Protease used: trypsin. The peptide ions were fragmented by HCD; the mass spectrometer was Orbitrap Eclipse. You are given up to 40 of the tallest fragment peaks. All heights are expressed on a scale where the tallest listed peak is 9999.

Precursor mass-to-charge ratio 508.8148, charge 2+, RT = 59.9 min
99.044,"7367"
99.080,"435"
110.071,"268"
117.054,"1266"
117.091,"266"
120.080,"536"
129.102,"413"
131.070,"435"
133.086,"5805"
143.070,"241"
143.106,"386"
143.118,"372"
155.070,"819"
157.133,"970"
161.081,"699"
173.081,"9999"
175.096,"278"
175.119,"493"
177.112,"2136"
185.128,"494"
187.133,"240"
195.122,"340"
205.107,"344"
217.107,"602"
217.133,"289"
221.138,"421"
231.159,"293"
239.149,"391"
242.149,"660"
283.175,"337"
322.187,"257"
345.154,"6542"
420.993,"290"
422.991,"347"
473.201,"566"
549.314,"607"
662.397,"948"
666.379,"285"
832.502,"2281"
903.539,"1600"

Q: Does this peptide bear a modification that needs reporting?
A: Nope.

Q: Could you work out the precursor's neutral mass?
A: 1015.615 Da, found by subtracting 1.00728 from the m/z and multiplying the difference by 2.

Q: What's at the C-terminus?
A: Arginine, R.

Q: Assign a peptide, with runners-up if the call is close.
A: IAGLLNFIR
P(correct): 99%
Could also be: none close

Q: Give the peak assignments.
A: Imm-F (120.080); a2+ (157.133); y1+ (175.119); b2+ (185.128); b3+ (242.149); y4+ (549.314); y5+ (662.397); y7+ (832.502); y8+ (903.539)